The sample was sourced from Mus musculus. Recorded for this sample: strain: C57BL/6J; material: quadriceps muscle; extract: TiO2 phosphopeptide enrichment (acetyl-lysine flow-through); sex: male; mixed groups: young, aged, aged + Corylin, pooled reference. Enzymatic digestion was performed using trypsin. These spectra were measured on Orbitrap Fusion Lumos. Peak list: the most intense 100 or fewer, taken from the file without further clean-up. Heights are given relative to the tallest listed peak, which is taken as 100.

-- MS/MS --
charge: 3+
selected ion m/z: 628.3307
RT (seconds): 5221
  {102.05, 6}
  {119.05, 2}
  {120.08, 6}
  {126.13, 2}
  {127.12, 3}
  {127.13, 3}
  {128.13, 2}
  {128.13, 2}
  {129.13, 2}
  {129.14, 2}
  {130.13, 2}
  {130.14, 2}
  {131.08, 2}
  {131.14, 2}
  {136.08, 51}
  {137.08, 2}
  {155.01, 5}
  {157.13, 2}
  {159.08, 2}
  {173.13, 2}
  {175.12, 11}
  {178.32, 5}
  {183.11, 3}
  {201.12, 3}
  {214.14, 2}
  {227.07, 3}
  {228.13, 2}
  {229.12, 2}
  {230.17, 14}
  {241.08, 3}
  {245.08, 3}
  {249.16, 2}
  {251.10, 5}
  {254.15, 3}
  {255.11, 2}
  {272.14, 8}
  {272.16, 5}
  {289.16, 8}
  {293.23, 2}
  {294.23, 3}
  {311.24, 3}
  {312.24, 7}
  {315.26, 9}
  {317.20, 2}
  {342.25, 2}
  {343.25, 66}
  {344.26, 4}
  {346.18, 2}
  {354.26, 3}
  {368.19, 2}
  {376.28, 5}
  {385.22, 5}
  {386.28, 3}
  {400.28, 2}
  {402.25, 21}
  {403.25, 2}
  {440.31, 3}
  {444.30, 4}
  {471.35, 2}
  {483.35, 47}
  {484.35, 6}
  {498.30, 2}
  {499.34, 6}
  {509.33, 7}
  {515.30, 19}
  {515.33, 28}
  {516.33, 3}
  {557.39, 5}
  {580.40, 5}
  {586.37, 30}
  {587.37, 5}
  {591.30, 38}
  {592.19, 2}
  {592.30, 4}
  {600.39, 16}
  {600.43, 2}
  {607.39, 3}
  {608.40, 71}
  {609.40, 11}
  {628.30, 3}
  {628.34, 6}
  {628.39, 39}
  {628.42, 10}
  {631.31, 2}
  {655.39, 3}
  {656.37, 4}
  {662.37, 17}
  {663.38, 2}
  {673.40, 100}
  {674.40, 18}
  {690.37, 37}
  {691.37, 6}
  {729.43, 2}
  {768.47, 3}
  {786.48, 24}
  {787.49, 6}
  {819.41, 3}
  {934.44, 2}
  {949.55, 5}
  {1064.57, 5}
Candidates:
- (+229.16)-LPC(+47.98)VEDYLSAILNR, probability 0.90
Bond coverage: 13 of 13; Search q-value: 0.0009; Protein: Albumin (Alb, P07724); Organism: Mus musculus; Observed mass: 1881.970 Da; Residues whose order the peaks leave open: none
Fragment ions: 102.05: imm(E), 126.13: reporter, 127.12: reporter, 127.13: reporter, 128.13: reporter, 128.13: reporter, 129.13: reporter, 129.14: reporter, 130.13: reporter, 130.14: reporter, 131.08: int. SA-CO, 131.14: reporter, 136.08: imm(Y), 137.08: imm(Y) 13C, 159.08: int. SA, 173.13: int. LS-CO, 175.12: y1, 183.11: int. LS-H2O, 201.12: int. LS, 227.07: int. ED-H2O, 228.13: int. LN, 229.12: int. VE, 230.17: cleaved tag, 245.08: int. ED, 254.15: int. LSA-H2O, 272.14: y2-NH3, 272.16: int. LSA, 289.16: y2, 315.26: a1, 343.25: b1, 344.26: b1 13C, 385.22: y3-NH3, 402.25: y3, 403.25: y3 13C, 440.31: b2, 498.30: y4-NH3, 515.33: y4, 516.33: y4 13C, 586.37: y5, 587.37: y5 13C, 591.30: b3, 592.19: int. PC(+47.98)VED, 592.30: b3 13C, 655.39: y6-H2O, 656.37: y6-NH3, 662.37: a4, 663.38: a4 13C, 673.40: y6, 674.40: y6 13C, 690.37: b4, 691.37: b4 13C, 768.47: y7-H2O, 786.48: y7, 787.49: y7 13C, 819.41: b5, 934.44: b6, 949.55: y8, 1064.57: y9